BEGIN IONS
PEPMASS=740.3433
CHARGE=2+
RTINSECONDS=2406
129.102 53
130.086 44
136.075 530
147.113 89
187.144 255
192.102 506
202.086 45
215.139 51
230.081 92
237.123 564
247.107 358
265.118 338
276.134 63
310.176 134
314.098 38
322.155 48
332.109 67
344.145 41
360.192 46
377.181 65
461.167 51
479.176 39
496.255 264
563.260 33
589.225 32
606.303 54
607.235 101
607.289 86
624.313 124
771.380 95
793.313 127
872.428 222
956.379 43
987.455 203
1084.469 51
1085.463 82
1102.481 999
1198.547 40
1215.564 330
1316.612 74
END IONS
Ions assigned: y1 147.11; y2 310.18; y3 496.26; y4 624.31; y5 771.38; y6 872.43; y7 987.46; y8 1102.48; y9 1215.56; y10 1316.61; b2 265.12; y1-H2O 129.10; y1-NH3 130.09; y4-H2O 606.30; y4-NH3 607.29; y8-H2O 1084.47; y8-NH3 1085.46; y9-NH3 1198.55; b2-H2O 247.11; b3-H2O 360.19; a2 237.12; TI-CO internal 187.14; TI internal 215.14; FQ internal 276.13; N[Deamidated]DT-H2O internal 314.10; N[Deamidated]DT internal 332.11; IN[Deamidated]D internal 344.15; TFQ internal 377.18; N[Deamidated]DTF internal 479.18; TFQW internal 563.26; immonium Y 136.08
Putative IDs:
1. YTIN[Deamidated]DTFQWYK - 99%
Formula: C71H94N14O21 | Calculated mass: 1478.6718 Da | Error: +0.2 ppm | Explained intensity: 84% | Backbone bonds with an ion: 10 of 10 | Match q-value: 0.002 | From protein: Two component regulator three Y domain protein (Fjoh_0602, A5FMD2) | Location: 546-556 | Species: Flavobacterium johnsoniae | Order taken from the database: none

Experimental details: The sample material stems from Flavobacterium johnsoniae UW101. Sample details: strain: UW101; extract: SDS-PAGE gel bands, trypsin digest. Digestion of the proteins employed trypsin. Acquisition instrument: Orbitrap Fusion Lumos.